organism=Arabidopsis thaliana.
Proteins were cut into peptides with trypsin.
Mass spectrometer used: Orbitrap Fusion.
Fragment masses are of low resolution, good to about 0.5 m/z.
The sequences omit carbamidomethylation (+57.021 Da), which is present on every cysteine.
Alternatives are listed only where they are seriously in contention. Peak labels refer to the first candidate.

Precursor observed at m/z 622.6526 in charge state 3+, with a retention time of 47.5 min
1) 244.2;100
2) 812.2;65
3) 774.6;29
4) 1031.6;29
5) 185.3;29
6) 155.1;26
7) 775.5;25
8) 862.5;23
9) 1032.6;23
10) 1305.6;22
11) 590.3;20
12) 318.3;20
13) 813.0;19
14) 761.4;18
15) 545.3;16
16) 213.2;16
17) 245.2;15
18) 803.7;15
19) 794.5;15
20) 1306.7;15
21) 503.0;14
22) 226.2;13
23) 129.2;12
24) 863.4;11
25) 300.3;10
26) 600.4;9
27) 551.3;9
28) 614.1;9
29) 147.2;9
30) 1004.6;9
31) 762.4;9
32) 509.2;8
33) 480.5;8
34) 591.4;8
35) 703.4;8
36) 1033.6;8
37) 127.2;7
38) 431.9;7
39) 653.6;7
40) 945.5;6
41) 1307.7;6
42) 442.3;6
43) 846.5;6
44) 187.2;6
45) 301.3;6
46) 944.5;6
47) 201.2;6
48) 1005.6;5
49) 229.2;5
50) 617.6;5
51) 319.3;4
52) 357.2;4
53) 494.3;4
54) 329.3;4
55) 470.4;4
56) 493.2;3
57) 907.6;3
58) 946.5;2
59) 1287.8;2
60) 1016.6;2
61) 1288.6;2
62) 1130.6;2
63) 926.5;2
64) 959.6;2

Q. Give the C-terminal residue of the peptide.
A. Lysine, symbol K.

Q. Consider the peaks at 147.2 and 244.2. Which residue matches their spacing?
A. The gap comes to 97.0. The residue that fits is proline (P), residue mass 97.1.

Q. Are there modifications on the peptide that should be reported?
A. Yes. Modification entry: an acetaldehyde adduct on the N-terminus.

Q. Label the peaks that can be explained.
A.
  147.2 y1 +K
  244.2 y2 +P
  794.5 y7
  907.6 y8 +L
  1004.6 y9 +P
  503.0 y9++
  155.1 b1 +(+26.02)-K
  318.3 b2 +Y
  600.4 b6
  862.5 b8 +FD
  431.9 b8++
  959.6 b9 +P
  480.5 b9++
  812.2 b15++
  129.2 y1-H2O
  226.2 y2-H2O
  470.4 y4-NH3
  551.3 y10-H2O++
  300.3 b2-H2O
  127.2 a1
  863.4 b8 M+1
  1005.6 y9 M+1

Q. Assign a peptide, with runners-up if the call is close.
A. (+26.02)-KYPGGAFDPLGYSKDPK (confidence 85%)